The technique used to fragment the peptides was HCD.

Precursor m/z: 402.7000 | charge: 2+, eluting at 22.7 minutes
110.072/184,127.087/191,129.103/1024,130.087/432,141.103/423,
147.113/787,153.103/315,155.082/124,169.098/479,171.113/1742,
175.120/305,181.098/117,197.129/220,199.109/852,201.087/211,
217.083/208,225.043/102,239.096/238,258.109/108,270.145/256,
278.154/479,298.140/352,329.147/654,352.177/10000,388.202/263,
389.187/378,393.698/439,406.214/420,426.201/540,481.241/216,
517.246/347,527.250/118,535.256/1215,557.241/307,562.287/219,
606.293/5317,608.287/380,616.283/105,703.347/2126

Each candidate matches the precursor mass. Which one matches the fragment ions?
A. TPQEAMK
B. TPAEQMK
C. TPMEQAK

TPAEQMK, candidate B.

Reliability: almost certain
Labelled peaks: 147.113 y1 +K, 278.154 y2 +M, 406.214 y3 +Q, 535.256 y4 +E, 606.293 y5 +A, 703.347 y6 +P, 352.177 y6^2, 199.109 b2 +TP, 270.145 b3 +A, 527.250 b5 +EQ, 129.103 y1-H2O, 130.087 y1-NH3, 388.202 y3-H2O, 389.187 y3-NH3, 517.246 y4-H2O, 181.098 b2-H2O, 171.113 a2, 393.698 precursor-H2O^2, 141.103 PA-CO internal, 169.098 PA internal, 201.087 AE internal, 258.109 EQ internal, 298.140 PAE internal, 329.147 AEQ internal, 426.201 PAEQ internal, 557.241 PAEQM internal